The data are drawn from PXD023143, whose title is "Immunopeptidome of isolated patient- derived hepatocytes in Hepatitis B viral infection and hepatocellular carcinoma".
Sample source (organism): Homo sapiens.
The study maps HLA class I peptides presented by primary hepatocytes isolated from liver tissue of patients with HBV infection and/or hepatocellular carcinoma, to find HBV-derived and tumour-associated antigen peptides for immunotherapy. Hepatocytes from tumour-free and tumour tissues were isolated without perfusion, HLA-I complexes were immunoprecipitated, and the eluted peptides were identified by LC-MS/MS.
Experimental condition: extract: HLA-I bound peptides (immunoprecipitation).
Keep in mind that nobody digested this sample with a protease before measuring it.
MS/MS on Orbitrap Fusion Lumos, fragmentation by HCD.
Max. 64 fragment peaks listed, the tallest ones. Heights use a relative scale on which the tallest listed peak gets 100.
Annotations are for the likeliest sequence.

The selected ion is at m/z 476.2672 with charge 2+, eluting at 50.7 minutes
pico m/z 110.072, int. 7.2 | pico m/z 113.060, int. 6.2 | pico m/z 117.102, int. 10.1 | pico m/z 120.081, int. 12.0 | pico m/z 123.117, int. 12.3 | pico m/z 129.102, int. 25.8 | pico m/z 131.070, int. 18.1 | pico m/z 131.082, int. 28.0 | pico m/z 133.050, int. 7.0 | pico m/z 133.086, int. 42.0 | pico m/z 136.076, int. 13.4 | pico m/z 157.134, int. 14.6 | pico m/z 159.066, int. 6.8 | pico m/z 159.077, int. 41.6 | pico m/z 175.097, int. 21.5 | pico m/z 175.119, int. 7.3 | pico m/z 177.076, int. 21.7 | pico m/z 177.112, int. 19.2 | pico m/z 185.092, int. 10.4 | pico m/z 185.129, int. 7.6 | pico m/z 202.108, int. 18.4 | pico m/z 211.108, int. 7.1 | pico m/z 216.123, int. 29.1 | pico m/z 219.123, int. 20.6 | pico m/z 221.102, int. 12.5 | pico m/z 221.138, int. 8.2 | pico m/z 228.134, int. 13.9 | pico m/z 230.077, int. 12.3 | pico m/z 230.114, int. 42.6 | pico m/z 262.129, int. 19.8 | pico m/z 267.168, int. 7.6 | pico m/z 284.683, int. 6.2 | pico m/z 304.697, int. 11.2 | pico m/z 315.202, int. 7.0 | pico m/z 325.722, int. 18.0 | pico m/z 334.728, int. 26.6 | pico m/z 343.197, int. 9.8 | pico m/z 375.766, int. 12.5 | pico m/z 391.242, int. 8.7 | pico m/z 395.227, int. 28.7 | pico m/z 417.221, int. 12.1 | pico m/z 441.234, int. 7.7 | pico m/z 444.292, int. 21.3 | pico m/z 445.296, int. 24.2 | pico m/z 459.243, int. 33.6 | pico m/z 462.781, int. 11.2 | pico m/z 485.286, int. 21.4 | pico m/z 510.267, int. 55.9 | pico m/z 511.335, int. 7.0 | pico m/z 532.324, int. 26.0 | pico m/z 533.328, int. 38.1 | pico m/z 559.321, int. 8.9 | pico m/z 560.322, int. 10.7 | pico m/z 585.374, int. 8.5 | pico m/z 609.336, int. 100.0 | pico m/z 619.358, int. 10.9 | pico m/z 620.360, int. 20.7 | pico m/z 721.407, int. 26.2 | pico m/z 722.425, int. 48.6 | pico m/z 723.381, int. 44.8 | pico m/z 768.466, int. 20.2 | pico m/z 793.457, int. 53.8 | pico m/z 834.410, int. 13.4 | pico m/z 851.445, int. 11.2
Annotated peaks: 510.267 [y4], 609.336 [y5], 722.425 [y6], 793.457 [y7], 159.077 [b2], 230.114 [b3], 343.197 [b4], 131.082 [a2], 315.202 [a4], 120.081 [F immonium]
Candidate sequences: {"SAALVSRTF": "99%"}
Chemical formula: C42H70N12O13; Monoisotopic mass: 950.5185 Da; Precursor error: +1.4 ppm; Share of listed intensity explained: 31%; Backbone bonds with an ion: 4 of 8; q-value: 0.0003; Source protein: ATP-binding cassette sub-family D member 1 (ABCD1, P33897); Protein's organism: Homo sapiens; Measured neutral mass: 950.520 Da; Order not fixed by the main ion series: S1-A2, S6-F9